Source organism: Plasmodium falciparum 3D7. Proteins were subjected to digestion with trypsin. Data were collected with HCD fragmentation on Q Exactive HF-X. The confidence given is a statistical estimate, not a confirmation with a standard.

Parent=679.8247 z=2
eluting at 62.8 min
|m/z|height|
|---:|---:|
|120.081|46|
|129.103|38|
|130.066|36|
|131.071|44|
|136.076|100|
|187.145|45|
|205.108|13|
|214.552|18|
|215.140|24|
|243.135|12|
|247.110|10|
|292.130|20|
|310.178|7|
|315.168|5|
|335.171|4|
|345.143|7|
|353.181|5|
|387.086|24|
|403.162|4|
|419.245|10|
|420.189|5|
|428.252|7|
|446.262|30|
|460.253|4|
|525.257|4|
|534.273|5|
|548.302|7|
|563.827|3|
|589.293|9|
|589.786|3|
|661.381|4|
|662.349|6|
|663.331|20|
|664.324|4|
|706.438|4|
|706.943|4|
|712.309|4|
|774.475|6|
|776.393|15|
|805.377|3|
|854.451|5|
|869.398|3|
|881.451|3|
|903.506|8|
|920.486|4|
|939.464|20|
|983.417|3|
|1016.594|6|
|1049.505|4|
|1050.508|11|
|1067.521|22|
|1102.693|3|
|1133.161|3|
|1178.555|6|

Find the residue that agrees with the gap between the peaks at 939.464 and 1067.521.
It works out to 128.057, which fits glutamine (Q) (residue mass 128.059).

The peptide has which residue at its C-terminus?
Arginine, symbol R.

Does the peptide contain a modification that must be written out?
Nope.

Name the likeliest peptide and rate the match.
{"YQQYIEDMLR": 0.99}

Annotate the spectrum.
136.076: Y immonium, 1067.521: y8, 292.130: b2, 939.464: y7, 776.393: y6, 419.245: y3, 589.293: y9-H2O++, 1178.555: y9-NH3, 534.273: y4, 420.189: b3, 403.162: b3-NH3, 1049.505: y8-H2O, 525.257: y8-H2O++, 589.786: y9-NH3++

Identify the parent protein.
DNA-directed RNA polymerase II subunit RPB7, putative (PF3D7_1027400, Q8IJC9), residues 22 to 31.